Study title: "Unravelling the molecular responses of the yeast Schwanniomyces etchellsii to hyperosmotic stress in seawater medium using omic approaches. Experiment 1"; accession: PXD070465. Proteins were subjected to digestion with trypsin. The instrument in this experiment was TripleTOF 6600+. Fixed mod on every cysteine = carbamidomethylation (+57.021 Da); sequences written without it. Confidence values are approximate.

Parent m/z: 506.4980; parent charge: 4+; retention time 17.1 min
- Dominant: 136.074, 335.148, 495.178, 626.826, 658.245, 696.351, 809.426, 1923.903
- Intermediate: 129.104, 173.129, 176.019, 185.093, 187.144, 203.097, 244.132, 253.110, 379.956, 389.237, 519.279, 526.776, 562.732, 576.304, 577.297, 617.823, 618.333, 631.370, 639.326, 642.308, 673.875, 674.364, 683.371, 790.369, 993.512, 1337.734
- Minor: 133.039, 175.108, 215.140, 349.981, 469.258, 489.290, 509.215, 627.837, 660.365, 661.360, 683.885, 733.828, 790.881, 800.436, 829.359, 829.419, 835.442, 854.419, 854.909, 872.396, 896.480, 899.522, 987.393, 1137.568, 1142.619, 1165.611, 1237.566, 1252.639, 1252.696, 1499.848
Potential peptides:
#1 VTDKLTQIHDTIYCCR [0.99]
Modifications: only the fixed ones
Precursor error: -1.7 ppm
Explained intensity: 53%
Cleavages seen: 11 of 15
Neutral mass: 2021.963 Da
Stretches of unproven order: T2-D3, T6-I8, C15-R16
Peaks accounted for:
136.07	immonium Y
173.13	a2
187.14	int LT-CO
215.14	int LT
335.15	y2
495.18	y3
562.73	y8²⁺
576.30	b10²⁺
617.82	b11-H2O²⁺
626.83	b11²⁺
658.25	y4
674.36	b12-H2O²⁺
683.37	b12²⁺
733.83	y11²⁺
790.37	y12²⁺
854.42	y13²⁺
899.52	b8
987.39	y7
1252.64	b11
1923.90	y15